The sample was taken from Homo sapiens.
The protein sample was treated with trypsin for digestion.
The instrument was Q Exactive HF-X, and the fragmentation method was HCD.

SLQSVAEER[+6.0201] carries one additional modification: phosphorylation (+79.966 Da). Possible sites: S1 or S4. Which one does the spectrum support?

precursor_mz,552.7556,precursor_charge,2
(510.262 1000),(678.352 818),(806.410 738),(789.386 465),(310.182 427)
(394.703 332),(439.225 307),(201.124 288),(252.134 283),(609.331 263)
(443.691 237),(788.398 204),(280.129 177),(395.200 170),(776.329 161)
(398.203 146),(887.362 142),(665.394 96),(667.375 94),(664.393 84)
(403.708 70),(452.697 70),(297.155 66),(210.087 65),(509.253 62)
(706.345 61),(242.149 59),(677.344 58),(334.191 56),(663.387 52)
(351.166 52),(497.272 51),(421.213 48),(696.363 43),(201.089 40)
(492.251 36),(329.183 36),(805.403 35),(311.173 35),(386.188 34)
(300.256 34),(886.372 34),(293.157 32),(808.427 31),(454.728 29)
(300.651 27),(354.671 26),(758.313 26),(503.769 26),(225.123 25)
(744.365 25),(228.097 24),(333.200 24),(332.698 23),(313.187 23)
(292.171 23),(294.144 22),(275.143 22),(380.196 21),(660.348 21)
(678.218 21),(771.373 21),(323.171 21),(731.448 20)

ion(s): b2 at 201.124, y7 2+ at 452.697 and y6 at 776.329 | fits: S4 | does not fit: S1. The position is S4, as in SLQS[+79.9663]VAEER[+6.0201].

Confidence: 99%
Fragment ions: 310.18 (y2), 439.23 (y3), 510.26 (y4), 609.33 (y5), 776.33 (y6), 452.70 (y7 2+), 201.12 (b2), 329.18 (b3), 292.17 (y2-H2O), 293.16 (y2-NH3), 421.21 (y3-H2O), 492.25 (y4-H2O), 678.35 (y6-H3PO4), 758.31 (y6-H2O), 806.41 (y7-H3PO4), 886.37 (y7-H2O), 887.36 (y7-NH3), 403.71 (y7-H3PO4 2+), 443.69 (y7-H2O 2+), 311.17 (b3-H2O), 398.20 (b4-H3PO4), 497.27 (b5-H3PO4), 503.77 (prec-H3PO4 2+), 201.09 (int. AE), 242.15 (int. LQ)